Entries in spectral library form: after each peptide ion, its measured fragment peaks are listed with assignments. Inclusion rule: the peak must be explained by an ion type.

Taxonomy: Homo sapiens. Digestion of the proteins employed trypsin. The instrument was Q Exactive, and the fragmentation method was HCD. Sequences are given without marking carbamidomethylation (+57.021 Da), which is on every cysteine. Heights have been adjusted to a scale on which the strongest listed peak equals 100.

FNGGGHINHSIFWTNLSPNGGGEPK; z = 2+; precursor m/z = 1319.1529
244.167:31% "y2"
487.251:12% "y5"
544.279:21% "y6"
570.253:20% "b6"
683.339:31% "b7"
738.348:10% "y8-NH3"
755.377:100% "y8"
797.374:23% "b8"
842.407:56% "y9"
934.431:24% "b9"
955.476:16% "y10"
1021.453:24% "b10"
1069.532:25% "y11"
1116.528:17% "b11-H2O"
1170.575:36% "y12"
1180.047:9% "y23-NH3^2+"
1197.542:32% "b23^2+"
1281.635:37% "b12"
1310.604:85% "prec-NH3^2+"
1356.679:33% "y13"
1467.686:26% "b13"
1503.707:38% "y14"
1550.757:10% "b14-H2O"
1616.781:18% "y15"
1682.752:17% "b15"
1703.807:25% "y16"
1778.817:9% "b16-NH3"
1840.862:20% "y17"
1865.899:19% "b17-NH3"
1954.904:21% "y18"
Chance of being right: 99%